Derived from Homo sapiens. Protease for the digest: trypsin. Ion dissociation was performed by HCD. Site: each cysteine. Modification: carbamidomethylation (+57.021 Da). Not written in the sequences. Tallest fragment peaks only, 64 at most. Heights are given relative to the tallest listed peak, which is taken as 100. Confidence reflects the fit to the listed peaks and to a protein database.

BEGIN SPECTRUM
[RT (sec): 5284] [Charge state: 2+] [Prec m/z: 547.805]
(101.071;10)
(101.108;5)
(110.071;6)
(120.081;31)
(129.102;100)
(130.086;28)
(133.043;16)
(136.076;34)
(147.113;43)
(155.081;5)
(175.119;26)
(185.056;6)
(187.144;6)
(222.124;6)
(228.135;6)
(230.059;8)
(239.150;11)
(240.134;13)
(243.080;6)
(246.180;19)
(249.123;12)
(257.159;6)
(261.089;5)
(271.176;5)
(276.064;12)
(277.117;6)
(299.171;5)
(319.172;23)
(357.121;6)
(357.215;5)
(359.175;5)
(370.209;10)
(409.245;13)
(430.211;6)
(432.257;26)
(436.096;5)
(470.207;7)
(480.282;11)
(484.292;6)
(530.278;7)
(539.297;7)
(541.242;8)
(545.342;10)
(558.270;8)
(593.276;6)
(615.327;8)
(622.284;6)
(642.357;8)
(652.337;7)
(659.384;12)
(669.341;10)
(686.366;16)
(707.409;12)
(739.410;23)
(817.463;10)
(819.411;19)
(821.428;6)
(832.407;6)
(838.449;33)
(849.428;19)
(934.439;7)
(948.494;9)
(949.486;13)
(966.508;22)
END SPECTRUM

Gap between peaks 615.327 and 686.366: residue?
Between the peaks lies a gap of 71.039, matching alanine (A), for which the residue mass is 71.037.

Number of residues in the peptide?
Residue count: 9.

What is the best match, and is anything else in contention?
KQMNLAYVK
Estimated probability: 0.99

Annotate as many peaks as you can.
101.071 [Q immonium], 101.108 [a1], 129.102 [y1-H2O], 130.086 [y1-NH3], 136.076 [Y immonium], 147.113 [y1], 228.135 [int. NL], 239.150 [b2-H2O], 240.134 [b2-NH3], 246.180 [y2], 257.159 [b2], 299.171 [int. NLA], 359.175 [int. MNL], 409.245 [y3], 430.211 [int. MNLA], 480.282 [y4], 539.297 [precursor-NH3++], 615.327 [b5], 669.341 [b6-NH3], 686.366 [b6], 707.409 [y6], 821.428 [y7-NH3], 832.407 [b7-NH3], 838.449 [y7], 849.428 [b7], 948.494 [b8], 949.486 [y8-NH3], 966.508 [y8]

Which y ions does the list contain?
y1, y2, y3, y4, y6, y7 and y8.

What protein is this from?
Glycerol-3-phosphate dehydrogenase, mitochondrial (GPD2, P43304), residues 33 to 41.

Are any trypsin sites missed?
Missed after K1; count 1.

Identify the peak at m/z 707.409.
It is y6 at m/z 707.409: the last 6 residues (NLAYVK), charge 1+.